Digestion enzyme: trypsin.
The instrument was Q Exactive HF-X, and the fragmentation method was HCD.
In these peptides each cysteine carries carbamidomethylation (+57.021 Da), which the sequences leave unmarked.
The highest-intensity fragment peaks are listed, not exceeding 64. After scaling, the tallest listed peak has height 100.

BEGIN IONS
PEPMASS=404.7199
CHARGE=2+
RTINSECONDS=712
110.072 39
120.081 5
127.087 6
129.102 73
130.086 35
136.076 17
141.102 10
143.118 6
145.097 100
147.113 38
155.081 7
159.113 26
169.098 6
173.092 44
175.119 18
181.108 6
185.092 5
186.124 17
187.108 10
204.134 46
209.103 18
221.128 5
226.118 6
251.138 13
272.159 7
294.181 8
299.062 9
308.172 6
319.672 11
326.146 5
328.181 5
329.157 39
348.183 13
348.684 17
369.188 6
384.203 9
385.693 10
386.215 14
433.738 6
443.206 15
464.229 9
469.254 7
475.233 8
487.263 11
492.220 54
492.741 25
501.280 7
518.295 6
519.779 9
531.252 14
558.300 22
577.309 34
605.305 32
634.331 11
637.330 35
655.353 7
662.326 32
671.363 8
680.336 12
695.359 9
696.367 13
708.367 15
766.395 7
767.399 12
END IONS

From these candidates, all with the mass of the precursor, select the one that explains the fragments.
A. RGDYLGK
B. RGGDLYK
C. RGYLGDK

The answer is A.

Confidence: 95%
Peak assignments:
129.102: y1-H2O
130.086: y1-NH3
136.076: immonium Y
147.113: y1
186.124: y2-H2O
187.108: y2-NH3
204.134: y2
329.157: b3
492.220: b4
577.309: a5
605.305: b5
634.331: a6
662.326: b6